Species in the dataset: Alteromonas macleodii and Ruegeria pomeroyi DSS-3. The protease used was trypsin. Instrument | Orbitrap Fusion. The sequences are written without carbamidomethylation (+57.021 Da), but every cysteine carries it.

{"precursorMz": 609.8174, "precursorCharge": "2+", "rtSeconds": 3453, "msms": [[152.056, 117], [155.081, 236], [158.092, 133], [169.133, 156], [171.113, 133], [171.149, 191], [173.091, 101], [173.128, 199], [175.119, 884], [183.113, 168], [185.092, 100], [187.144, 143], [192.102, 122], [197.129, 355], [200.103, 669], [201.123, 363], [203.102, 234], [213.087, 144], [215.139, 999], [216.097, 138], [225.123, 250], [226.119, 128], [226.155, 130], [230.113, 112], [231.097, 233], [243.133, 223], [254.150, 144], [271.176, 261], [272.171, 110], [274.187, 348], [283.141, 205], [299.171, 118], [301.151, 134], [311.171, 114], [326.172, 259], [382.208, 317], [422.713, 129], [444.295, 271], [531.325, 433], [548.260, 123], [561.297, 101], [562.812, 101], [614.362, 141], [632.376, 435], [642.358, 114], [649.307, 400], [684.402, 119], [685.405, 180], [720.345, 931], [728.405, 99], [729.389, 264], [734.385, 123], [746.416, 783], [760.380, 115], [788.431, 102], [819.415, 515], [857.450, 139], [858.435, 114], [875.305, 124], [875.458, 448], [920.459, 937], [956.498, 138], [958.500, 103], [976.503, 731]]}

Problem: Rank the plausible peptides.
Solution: AGAVTVATNMAGR
Match confidence: 0.99

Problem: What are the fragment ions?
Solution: y1-NH3 at 158.09 | y1 at 175.12 | b3 at 200.10 | a4 at 271.18 | b4 at 299.17 | b5-H2O at 382.21 | y5 at 548.26 | y6 at 649.31 | y7 at 720.35 | y8 at 819.42 | y9 at 920.46
Another precursor seems to contribute: ELTENTSGLVR (2+, m/z 609.82): b2 at 243.13 | y2 at 274.19 | y4 at 444.30 | y5 at 531.33 | y6 at 632.38 | y7 at 746.42 | y8 at 875.46 | y9 at 976.50